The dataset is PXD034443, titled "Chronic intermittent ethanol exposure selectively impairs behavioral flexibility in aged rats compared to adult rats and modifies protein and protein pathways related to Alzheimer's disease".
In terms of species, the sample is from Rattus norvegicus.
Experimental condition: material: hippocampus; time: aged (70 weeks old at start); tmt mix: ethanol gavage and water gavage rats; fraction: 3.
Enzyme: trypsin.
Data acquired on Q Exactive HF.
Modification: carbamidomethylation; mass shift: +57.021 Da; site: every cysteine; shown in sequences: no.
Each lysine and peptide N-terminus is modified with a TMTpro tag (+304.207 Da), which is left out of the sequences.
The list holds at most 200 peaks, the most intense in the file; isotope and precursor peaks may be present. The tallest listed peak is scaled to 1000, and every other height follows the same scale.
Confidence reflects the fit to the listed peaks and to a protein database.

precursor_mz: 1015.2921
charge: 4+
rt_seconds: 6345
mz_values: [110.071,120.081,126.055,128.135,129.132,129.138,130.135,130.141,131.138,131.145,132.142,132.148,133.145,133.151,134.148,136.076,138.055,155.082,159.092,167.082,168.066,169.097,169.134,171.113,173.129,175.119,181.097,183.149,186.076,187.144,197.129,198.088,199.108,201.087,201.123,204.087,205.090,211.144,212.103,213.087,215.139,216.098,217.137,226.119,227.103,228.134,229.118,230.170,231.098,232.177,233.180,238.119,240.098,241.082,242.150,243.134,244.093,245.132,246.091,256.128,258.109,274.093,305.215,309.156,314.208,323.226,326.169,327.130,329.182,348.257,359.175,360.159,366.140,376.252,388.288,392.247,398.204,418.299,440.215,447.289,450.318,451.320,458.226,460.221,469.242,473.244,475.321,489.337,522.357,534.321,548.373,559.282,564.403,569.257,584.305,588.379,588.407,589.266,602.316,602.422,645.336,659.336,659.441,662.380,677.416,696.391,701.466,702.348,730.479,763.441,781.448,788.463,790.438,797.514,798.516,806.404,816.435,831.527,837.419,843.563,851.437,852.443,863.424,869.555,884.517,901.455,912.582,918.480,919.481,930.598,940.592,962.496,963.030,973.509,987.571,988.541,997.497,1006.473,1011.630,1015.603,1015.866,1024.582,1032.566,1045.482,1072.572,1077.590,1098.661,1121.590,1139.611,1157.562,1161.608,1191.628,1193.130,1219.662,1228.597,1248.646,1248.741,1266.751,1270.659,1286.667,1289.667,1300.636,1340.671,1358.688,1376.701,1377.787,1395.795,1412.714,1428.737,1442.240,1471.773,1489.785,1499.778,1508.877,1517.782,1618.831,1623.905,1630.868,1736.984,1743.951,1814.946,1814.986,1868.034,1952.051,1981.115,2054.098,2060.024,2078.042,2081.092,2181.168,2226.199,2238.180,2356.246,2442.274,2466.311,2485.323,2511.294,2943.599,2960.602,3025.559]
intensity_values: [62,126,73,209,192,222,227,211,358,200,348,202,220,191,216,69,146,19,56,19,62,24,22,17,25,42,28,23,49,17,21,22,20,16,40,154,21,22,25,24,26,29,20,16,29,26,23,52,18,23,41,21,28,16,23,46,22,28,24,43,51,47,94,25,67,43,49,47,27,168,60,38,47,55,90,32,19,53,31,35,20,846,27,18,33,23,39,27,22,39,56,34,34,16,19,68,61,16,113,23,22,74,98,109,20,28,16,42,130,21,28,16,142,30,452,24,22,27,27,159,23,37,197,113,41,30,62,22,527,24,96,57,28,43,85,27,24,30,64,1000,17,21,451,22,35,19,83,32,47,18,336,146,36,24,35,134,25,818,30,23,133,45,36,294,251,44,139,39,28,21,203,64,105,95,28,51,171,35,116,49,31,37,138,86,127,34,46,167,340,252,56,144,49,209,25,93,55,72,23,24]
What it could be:
  AASQQEIEQSIETLNMLMLDLEPASAAAPLHK, 0.99
Modifications: only the fixed ones | Molecular formula: C164[13C]14H295N41[15N]4O57S2 | Monoisotopic mass: 4057.1361 Da | Precursor mass error: +0.8 ppm | Intensity explained: 59% | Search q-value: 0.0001 | Source protein: Tensin 1 (Tns1, A0A8I6A656) | Measured neutral mass: 4057.139 Da | Order taken from the database: T13-L14, N15-M16, P23-A24
Peak assignments: 451.320 (y1); 588.379 (y2); 701.466 (y3); 798.516 (y4); 869.555 (y5); 940.592 (y6); 1011.630 (y7); 1098.661 (y8); 1266.751 (y10); 1395.795 (y11); 1508.877 (y12); 1623.905 (y13); 1736.984 (y14); 1868.034 (y15); 1981.115 (y16); 2226.199 (y18); 376.252 (b1); 447.289 (b2); 534.321 (b3); 662.380 (b4); 790.438 (b5); 919.481 (b6); 1032.566 (b7); 1161.608 (b8); 1289.667 (b9); 1376.701 (b10); 1489.785 (b11); 1618.831 (b12); 2078.042 (b16); 1248.741 (y10-H2O); 1377.787 (y11-H2O); 1358.688 (b10-H2O); 1471.773 (b11-H2O); 1814.946 (b14-H2O); 2060.024 (b16-H2O); 348.257 (a1); 169.097 (PA internal); 173.129 (SI-CO internal); 183.149 (PL-CO internal); 187.144 (TL-CO internal); 197.129 (TL-H2O internal); 198.088 (SQ-H2O internal); 199.108 (EP-CO internal); 201.123 (SI internal); 211.144 (PL internal); 213.087 (ET-H2O internal); 215.139 (TL internal); 216.098 (SQ internal); 217.137 (ML-CO internal); 227.103 (EP internal); 228.134 (LN internal); 229.118 (LD internal); 231.098 (ET internal); 238.119 (PAS-H2O internal); 240.098 (QE-H2O internal); 243.134 (EI internal); 245.132 (ML internal); 246.091 (NM internal); 256.128 (PAS internal); 258.109 (QE internal); 329.182 (QSI internal); 359.175 (LNM internal); 360.159 (MLD internal); 398.204 (PASAA internal); 458.226 (IEQS internal); 460.221 (TLNM internal); 469.242 (PASAAA internal); 473.244 (LMLD internal); 110.071 (H immonium); 305.215 (whole tag); 128.135 (reporter); 129.132 (reporter); 129.138 (reporter); 130.135 (reporter); 130.141 (reporter); 131.138 (reporter); 131.145 (reporter); 132.142 (reporter); 132.148 (reporter); 133.145 (reporter); 133.151 (reporter); 134.148 (reporter)